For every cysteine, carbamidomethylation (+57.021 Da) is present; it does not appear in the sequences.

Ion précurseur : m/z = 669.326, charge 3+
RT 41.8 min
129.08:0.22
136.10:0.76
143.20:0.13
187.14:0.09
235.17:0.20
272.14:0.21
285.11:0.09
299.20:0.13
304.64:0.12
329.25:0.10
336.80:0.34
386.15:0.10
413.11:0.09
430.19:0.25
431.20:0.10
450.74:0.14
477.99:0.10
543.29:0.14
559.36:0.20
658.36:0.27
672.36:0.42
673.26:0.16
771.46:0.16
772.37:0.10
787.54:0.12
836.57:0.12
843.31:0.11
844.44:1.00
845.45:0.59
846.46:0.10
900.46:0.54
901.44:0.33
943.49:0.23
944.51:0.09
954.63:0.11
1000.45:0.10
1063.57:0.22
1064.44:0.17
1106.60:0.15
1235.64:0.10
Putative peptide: RAAPM[Oxidation]EVEYVGEVETGPR
Certainty: very strong
Also possible: -
Formula: C85H136N24O30S
Monoisotopic mass: 2004.9575 Da
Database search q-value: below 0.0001
Observed mass: 2004.956 Da
Stretches of unproven order: R1-A3, P4-M5, G16-R18
Peak identities: 129.08 -> a1, 136.10 -> Imm-Y, 272.14 -> y2 or b5²⁺, 299.20 -> b3, 329.25 -> y3, 336.80 -> b6²⁺, 386.15 -> b7²⁺, 430.19 -> y4, 431.20 -> y4 iso1, 450.74 -> b8²⁺, 543.29 -> b5, 559.36 -> y5, 658.36 -> y6, 672.36 -> b6, 673.26 -> b6 iso1, 771.46 -> b7, 787.54 -> y7, 844.44 -> y8, 845.45 -> y8 iso1, 900.46 -> b8, 901.44 -> b8 iso1, 943.49 -> y9, 944.51 -> y9 iso1, 1063.57 -> b9, 1064.44 -> b9 iso1, 1106.60 -> y10, 1235.64 -> y11

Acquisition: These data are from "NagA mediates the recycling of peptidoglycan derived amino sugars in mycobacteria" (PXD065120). The specimen is from Mycolicibacterium smegmatis. Experimental condition: material: whole cells; medium: Middlebrook 7H9; time: mid-exponential phase (OD600 0.8); genotype: nagA deletion mutant. Protease for the digest: trypsin. Instrument: Orbitrap Fusion. Expect fragment mass errors of up to 0.5 m/z.